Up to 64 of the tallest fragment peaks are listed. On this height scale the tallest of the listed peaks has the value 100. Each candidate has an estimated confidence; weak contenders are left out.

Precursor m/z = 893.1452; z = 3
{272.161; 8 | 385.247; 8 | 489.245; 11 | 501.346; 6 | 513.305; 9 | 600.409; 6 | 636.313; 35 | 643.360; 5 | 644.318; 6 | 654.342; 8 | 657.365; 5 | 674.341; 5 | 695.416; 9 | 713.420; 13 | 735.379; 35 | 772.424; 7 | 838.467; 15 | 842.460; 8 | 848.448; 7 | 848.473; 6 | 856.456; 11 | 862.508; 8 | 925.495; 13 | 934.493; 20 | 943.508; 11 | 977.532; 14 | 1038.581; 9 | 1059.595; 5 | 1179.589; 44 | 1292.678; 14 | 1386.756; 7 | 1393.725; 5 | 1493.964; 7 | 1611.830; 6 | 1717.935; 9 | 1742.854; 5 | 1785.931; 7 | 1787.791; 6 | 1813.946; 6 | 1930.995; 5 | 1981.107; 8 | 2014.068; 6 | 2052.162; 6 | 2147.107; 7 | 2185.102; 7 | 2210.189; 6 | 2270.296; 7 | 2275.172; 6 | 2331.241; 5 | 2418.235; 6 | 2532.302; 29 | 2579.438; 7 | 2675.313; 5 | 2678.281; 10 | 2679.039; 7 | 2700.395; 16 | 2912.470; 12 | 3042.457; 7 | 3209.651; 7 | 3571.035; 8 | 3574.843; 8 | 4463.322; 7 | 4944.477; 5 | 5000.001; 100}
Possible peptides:
* SIAIQTVETILDTLSDDDFVQIIK	70%
* SIAIQTVETILDTLSDDDFVQILK	30%
Measured neutral mass: 2676.414 Da
Interpreted peaks, taking the likeliest candidate: 501.346 y4 | 600.409 y5 | 862.508 y7 | 977.532 y8 | 1179.589 y10 | 1292.678 y11 | 1393.725 y12 | 272.161 b3 | 385.247 b4 | 513.305 b5 | 713.420 b7 | 842.460 b8 | 943.508 b9 | 2418.235 b22 | 2147.107 y19-H2O | 2275.172 y20-H2O | 695.416 b7-H2O | 925.495 b9-H2O | 1038.581 b10-H2O

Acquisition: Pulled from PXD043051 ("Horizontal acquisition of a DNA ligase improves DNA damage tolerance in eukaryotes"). Organism of origin: Adineta vaga. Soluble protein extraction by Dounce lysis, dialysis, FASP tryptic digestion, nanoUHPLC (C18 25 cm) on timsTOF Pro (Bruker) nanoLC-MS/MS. Conditions of this sample: material: whole animal soluble protein extract. Enzyme used for proteolysis: trypsin. Instrument of acquisition: timsTOF Pro.